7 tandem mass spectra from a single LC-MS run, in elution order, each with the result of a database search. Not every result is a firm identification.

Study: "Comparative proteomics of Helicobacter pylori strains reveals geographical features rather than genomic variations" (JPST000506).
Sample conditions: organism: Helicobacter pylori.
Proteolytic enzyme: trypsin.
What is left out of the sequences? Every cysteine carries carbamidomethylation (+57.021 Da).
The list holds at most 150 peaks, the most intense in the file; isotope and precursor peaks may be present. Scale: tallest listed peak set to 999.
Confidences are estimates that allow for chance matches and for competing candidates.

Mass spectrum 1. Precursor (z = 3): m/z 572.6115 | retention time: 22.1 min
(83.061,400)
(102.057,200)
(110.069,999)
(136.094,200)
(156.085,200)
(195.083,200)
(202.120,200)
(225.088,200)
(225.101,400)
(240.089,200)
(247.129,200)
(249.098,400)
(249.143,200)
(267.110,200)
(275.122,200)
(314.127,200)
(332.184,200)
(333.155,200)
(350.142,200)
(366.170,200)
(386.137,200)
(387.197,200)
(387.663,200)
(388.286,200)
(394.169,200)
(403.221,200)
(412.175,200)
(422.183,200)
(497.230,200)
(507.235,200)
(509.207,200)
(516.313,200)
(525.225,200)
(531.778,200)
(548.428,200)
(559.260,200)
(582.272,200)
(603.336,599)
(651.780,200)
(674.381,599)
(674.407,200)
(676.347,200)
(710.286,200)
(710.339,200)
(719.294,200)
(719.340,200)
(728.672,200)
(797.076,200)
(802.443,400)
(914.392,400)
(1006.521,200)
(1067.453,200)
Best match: SHSAAAQGGM[Oxidation]QASLANAK (prob. 0.90)
Bond coverage: 6 of 17
Protein match: Fumarate reductase flavoprotein subunit (frdA, O06913)
Position in protein: 42-59
Annotation: 110.069 imm. H, 202.120 y4^2+, 225.101 b2, 507.235 b6-18, 516.313 y5, 603.336 y6, 674.381 y7, 802.443 y8, 914.392 b10

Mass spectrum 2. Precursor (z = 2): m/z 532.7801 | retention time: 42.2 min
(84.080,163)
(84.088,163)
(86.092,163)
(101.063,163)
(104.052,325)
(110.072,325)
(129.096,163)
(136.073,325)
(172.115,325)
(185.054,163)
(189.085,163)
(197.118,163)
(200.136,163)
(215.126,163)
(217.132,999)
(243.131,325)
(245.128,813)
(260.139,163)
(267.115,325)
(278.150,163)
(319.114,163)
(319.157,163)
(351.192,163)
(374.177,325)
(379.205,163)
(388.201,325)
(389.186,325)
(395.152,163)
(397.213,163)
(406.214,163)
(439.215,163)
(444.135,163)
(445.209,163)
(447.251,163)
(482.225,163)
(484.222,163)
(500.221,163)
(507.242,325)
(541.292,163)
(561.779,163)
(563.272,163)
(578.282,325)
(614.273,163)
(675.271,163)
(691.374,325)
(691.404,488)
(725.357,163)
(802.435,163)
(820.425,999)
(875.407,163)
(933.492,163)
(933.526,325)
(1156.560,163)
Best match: MIEGM[Oxidation]RIAK (prob. 0.75)
Annotation: 84.080 imm. K-17, 104.052 imm. M, 245.128 b2, 374.177 b3, 691.404 y6, 802.435 y7-18, 820.425 y7, 933.526 y8

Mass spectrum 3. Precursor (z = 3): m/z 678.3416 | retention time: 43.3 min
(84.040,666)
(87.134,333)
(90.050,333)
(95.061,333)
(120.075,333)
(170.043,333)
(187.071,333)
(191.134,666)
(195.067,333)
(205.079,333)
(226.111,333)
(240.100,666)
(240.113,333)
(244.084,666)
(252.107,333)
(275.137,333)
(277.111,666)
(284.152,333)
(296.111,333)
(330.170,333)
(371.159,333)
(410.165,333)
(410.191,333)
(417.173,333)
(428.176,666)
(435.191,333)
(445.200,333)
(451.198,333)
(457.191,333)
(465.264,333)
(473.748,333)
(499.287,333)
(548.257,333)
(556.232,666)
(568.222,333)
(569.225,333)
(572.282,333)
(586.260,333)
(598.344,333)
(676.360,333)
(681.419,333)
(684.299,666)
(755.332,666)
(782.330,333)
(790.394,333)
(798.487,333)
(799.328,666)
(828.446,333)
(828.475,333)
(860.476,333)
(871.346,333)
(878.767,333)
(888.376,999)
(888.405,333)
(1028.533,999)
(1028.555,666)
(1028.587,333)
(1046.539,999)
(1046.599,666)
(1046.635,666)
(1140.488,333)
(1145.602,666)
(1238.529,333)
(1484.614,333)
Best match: AFESLKPSVSVPQSDQQDA (prob. 0.90)
Bond coverage: 6 of 18
Protein match: Phosphate acyltransferase (plsX, A0A3N5D466)
Position in protein: 322-340
Annotation: 187.071 y2-18, 205.079 y2, 330.170 b6-17^2+, 417.173 b4-18, 428.176 internal PQSD, 435.191 b4, 548.257 b5, 556.232 internal PQSDQ, 676.360 b6, 871.346 y8-17, 888.376 y8, 1028.533 b10-18, 1046.539 b10, 1145.602 b11

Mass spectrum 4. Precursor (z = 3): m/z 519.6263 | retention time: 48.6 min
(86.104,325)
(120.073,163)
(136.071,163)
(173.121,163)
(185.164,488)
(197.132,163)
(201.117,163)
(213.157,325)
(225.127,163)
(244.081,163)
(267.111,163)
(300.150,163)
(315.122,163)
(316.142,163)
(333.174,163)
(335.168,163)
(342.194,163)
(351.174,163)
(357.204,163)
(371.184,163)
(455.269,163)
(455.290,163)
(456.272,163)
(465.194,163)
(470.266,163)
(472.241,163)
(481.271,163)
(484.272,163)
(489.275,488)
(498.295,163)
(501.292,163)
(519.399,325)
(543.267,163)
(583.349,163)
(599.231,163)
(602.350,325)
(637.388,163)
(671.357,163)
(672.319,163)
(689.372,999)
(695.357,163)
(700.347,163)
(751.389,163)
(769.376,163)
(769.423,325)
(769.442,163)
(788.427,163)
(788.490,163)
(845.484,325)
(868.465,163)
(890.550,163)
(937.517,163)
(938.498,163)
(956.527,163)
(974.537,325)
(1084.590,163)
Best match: LVELQEGVSLDQVK (prob. 0.99)
Bond coverage: 8 of 13
Protein match: Succinyl-CoA:3-ketoacid coenzyme A transferase subunit B (scoB, P56007)
Position in protein: 183-196
Annotation: 185.164 a2, 213.157 b2, 455.290 b4, 470.266 internal VELQ, 472.241 y4-17, 489.275 y4, 543.267 y10-17^2+, 583.349 b5, 602.350 y5, 689.372 y6, 695.357 b6-17, 751.389 b7-18, 769.423 b7, 845.484 y8, 868.465 b8, 937.517 b9-18, 938.498 b9-17, 956.527 y9-18, 974.537 y9, 1084.590 y10-18

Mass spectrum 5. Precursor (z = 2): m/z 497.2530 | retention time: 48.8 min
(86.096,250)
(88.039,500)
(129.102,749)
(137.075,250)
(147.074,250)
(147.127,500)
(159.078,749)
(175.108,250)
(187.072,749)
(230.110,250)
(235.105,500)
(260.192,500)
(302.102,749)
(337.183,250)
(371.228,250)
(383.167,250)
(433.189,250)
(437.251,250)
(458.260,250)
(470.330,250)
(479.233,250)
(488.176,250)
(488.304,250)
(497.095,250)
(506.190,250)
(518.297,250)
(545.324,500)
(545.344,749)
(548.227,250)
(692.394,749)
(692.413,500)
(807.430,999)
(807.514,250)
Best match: DADFGIDLK (prob. 0.99)
Bond coverage: 5 of 8
Annotation: 86.096 imm. L/I, 88.039 a1, 129.102 y1-18, 159.078 a2, 187.072 b2, 260.192 y2, 302.102 b3, 488.176 b5-18, 488.304 y4, 506.190 b5, 545.324 y5, 692.394 y6, 807.430 y7

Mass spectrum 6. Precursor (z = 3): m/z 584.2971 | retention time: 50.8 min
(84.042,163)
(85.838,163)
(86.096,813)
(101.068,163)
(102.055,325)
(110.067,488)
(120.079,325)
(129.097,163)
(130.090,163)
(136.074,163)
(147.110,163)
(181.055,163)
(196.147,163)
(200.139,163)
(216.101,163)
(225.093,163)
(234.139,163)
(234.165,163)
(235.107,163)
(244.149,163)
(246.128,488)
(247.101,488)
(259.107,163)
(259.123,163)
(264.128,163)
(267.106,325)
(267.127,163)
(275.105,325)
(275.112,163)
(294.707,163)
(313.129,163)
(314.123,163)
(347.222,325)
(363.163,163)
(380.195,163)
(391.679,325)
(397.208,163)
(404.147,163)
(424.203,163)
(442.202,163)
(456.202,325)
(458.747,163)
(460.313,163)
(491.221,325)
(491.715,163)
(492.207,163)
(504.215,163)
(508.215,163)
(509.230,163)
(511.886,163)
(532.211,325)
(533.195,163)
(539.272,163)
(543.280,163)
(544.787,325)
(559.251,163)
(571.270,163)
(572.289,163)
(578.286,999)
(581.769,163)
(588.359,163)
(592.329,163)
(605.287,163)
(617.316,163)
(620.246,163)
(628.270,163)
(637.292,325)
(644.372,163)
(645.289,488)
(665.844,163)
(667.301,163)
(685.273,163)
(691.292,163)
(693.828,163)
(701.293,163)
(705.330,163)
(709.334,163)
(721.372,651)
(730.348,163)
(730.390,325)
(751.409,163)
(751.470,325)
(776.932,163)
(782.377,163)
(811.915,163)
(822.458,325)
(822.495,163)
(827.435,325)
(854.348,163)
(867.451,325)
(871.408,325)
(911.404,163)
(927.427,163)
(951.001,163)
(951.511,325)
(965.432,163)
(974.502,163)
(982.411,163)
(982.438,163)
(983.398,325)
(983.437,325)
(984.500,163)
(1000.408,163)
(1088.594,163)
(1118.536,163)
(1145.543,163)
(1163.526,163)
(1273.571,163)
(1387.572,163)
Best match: QYEEIHEAYQILSK (prob. 0.99)
Bond coverage: 10 of 13
Annotation: 86.096 imm. L/I, 102.055 imm. E, 136.074 imm. Y, 147.110 y1, 264.128 a2, 275.105 b2-17, 347.222 y3, 363.163 internal AYQ, 391.679 b6-18^2+, 404.147 b3-17, 456.202 b7-18^2+, 460.313 y4, 491.715 b8-18^2+, 492.207 b8-17^2+, 509.230 internal EEIH, 532.211 b4-18, 533.195 b4-17, 544.787 y9^2+, 578.286 p-18^3+, 588.359 y5, 592.329 y10-18^2+, 645.289 b5-18, 665.844 y11^2+, 693.828 b11-18^2+, 721.372 y12-18^2+, 730.390 y12^2+, 811.915 y13^2+, 822.458 y7, 911.404 b7-18, 951.511 y8, 982.411 b8-18, 983.398 b8-17

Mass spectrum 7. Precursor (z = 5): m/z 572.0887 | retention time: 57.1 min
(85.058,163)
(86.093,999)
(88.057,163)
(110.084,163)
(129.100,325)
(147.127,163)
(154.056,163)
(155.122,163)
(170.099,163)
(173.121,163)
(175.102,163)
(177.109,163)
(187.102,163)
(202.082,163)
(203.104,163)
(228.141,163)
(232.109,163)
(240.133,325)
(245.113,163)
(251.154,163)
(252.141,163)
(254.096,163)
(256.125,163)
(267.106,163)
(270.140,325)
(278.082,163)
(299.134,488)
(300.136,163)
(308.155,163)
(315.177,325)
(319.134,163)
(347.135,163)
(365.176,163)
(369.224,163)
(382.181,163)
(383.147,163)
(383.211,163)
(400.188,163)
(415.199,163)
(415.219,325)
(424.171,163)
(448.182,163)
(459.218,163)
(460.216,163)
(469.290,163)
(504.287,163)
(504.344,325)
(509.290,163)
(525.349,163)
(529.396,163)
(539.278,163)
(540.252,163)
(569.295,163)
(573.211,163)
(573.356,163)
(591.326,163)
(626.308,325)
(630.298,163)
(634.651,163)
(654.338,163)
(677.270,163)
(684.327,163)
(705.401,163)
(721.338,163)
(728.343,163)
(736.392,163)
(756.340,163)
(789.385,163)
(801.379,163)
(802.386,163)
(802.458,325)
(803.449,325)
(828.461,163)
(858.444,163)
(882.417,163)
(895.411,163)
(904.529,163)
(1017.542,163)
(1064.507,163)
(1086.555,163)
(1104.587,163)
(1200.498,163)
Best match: GSLSNLNNTYNSITTTASNTPNSPFLK (prob. 0.60)
Annotation: 240.133 b3-18, 459.218 b5, 705.401 y6, 802.458 y7, 1017.542 y9, 1064.507 b10, 1086.555 y10-18, 1104.587 y10